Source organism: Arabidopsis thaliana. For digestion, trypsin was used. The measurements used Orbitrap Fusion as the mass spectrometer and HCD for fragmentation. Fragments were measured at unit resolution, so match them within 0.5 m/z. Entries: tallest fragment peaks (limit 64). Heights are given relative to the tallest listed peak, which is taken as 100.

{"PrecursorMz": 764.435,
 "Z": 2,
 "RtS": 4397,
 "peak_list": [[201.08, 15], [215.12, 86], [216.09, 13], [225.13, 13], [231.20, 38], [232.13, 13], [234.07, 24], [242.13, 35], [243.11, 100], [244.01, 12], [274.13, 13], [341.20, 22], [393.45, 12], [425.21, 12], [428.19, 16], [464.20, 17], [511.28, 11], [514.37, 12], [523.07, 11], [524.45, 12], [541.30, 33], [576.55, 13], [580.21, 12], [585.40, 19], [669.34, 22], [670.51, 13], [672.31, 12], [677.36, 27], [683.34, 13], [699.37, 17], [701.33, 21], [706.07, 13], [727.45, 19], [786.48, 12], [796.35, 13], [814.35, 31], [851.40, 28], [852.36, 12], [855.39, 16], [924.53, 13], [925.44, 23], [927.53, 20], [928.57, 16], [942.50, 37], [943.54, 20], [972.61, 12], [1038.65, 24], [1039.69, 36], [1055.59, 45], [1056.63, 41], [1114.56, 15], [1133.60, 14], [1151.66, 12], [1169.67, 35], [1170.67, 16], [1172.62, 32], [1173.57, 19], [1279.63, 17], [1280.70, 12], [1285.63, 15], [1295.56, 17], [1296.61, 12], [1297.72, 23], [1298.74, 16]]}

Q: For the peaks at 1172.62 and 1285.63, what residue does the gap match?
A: That is a gap of 113.01, so it matches leucine or isoleucine (L/I) (residue mass 113.08).

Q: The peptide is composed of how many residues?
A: Residue count: 14.

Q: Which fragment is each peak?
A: 231.20 (y(2)), 585.40 (y(5)), 1172.62 (y(11)), 1285.63 (y(12)), 243.11 (b(2)), 1169.67 (b(11)), 1297.72 (b(12)), 706.07 (b(13)^2+), 341.20 (y(3)-H2O), 225.13 (b(2)-H2O), 425.21 (b(4)-H2O), 925.44 (b(9)-H2O), 1038.65 (b(10)-H2O), 1151.66 (b(11)-H2O), 1279.63 (b(12)-H2O), 215.12 (a(2)), 1170.67 (b(11) iso1), 1173.57 (y(11) iso1), 1298.74 (b(12) iso1)

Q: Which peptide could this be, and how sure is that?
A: ELLSGEKEGLLQLV (secure)

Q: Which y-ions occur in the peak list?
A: y2, y5, y11 and y12.